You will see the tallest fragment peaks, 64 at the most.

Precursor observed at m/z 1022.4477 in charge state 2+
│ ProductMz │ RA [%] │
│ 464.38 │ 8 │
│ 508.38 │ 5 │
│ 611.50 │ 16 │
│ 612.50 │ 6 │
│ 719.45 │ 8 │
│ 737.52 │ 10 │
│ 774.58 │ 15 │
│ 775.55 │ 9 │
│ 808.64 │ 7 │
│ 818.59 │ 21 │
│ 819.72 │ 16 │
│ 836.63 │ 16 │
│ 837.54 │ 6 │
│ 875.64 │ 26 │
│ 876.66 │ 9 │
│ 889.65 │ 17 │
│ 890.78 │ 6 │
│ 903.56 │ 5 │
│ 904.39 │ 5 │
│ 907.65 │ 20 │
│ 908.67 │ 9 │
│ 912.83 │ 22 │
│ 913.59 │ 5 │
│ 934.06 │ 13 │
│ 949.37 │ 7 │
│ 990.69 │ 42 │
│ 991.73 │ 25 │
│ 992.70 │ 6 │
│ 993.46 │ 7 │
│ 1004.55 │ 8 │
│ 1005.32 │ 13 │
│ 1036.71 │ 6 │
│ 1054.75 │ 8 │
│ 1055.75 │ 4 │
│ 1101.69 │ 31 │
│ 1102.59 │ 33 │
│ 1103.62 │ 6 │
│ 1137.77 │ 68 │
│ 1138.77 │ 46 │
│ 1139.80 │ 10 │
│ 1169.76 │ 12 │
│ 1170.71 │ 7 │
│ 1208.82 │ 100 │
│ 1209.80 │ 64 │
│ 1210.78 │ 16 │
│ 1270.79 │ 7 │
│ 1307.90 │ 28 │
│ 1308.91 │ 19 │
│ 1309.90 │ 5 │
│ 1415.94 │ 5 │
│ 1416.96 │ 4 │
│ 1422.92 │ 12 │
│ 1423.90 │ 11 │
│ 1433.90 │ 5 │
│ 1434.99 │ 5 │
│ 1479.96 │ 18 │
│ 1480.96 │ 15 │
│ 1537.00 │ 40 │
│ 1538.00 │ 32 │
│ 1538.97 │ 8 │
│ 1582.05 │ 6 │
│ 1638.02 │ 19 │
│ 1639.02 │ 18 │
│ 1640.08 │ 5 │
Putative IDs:
* YGWTGGDVAFDTYFSMAR: 0.99
Elemental formula: C94H126N22O28S | Precursor error: -1.2 ppm | Matched intensity: 80% | Cleavages seen: 13 of 17 | Order not fixed by the main ion series: Y1-G2, S15-R18
Fragment annotation: 464.38 -> y4, 508.38 -> b4, 611.50 -> y5, 612.50 -> y5 isotope, 719.45 -> b7-H2O, 737.52 -> b7, 774.58 -> y6, 775.55 -> y6 isotope, 808.64 -> a8, 818.59 -> b8-H2O, 836.63 -> b8, 837.54 -> b8 isotope, 875.64 -> y7, 876.66 -> y7 isotope, 889.65 -> b9-H2O, 890.78 -> b9-H2O isotope, 907.65 -> b9, 908.67 -> b9 isotope, 912.83 -> y16++, 990.69 -> y8, 991.73 -> y8 isotope, 1036.71 -> b10-H2O, 1054.75 -> b10, 1055.75 -> b10 isotope, 1137.77 -> y9, 1138.77 -> y9 isotope, 1169.76 -> b11, 1170.71 -> b11 isotope, 1208.82 -> y10, 1209.80 -> y10 isotope, 1270.79 -> b12, 1307.90 -> y11, 1308.91 -> y11 isotope, 1415.94 -> b13-H2O, 1416.96 -> b13-H2O isotope, 1422.92 -> y12, 1423.90 -> y12 isotope, 1433.90 -> b13, 1479.96 -> y13, 1480.96 -> y13 isotope, 1537.00 -> y14, 1538.00 -> y14 isotope, 1638.02 -> y15, 1639.02 -> y15 isotope

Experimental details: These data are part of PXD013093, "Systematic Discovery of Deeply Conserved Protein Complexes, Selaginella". Organism of origin: Selaginella moellendorffii. Conditions of this sample: run type: fraction series; material: green tissue; extract: native protein extract, size exclusion chromatography; fraction: SEC fraction 26. Protease used: trypsin. The measurements were made on Orbitrap Fusion Lumos. Fragment tolerance: 0.5 m/z.